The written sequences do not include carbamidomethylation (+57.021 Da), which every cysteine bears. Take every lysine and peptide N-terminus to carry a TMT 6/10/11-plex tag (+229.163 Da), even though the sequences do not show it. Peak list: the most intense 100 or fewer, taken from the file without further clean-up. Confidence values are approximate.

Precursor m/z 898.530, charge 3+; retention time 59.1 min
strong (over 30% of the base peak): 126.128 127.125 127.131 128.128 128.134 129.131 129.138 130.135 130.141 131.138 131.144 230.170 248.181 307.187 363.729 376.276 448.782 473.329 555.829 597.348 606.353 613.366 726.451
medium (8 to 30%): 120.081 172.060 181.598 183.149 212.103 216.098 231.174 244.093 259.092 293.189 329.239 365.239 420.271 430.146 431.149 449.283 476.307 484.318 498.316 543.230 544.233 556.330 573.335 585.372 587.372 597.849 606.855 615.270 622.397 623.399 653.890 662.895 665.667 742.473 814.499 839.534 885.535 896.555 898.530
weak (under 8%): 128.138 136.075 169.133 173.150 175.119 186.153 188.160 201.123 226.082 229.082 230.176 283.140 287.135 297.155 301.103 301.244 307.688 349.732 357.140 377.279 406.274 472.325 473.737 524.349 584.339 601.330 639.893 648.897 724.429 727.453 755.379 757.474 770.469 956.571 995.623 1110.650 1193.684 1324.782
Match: VFHLLGVDTLVVTNAAGGLNPK (confidence 99%)
PTMs: only the fixed ones; Formula: C118[13C]8H207N29[15N]2O33; Calculated mass: 2692.5682 Da; Cleavages seen: 17 of 21; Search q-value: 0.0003
Peak labels: 120.08: imm F, 126.13: tag reporter, 127.13: tag reporter, 127.13: tag reporter, 128.13: tag reporter, 128.13: tag reporter, 128.14: tag reporter, 129.13: tag reporter, 129.14: tag reporter, 130.14: tag reporter, 130.14: tag reporter, 131.14: tag reporter, 131.14: tag reporter, 201.12: internal-VT, 212.10: internal-NP, 216.10: internal-TN, 230.17: whole tag, 231.17: whole tag iso1, 287.14: internal-TNA, 301.24: a1, 307.19: b3 2+, 307.69: b3 2+ iso1, 329.24: b1, 363.73: b4 2+, 376.28: y1, 377.28: y1 iso1, 420.27: b5 2+, 448.78: b6 2+, 449.28: b6 2+ iso1, 473.33: y2, 476.31: b2, 498.32: b7 2+, 555.83: b8 2+, 556.33: b8 2+ iso1, 585.37: a3, 587.37: y3, 597.35: b9-H2O 2+, 597.85: b9-H2O 2+ iso1, 606.35: b9 2+, 606.86: b9 2+ iso1, 613.37: b3, 653.89: b10-H2O 2+, 662.90: b10 2+, 726.45: b4, 727.45: b4 iso1, 757.47: y5, 814.50: y6, 839.53: b5, 885.54: y7, 896.56: b6, 898.53: precursor 3+, 956.57: y8, 995.62: b7, 1110.65: b8, 1193.68: b9-H2O, 1324.78: b10

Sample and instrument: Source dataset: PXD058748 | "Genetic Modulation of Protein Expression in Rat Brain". Species sampled: Rattus norvegicus. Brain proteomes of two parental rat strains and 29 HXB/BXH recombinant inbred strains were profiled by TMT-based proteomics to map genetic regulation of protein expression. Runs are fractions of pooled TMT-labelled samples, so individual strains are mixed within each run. Sample conditions: material: whole brain. Cleavage enzyme: trypsin. Note that the data were acquired on Orbitrap Fusion with HCD fragmentation.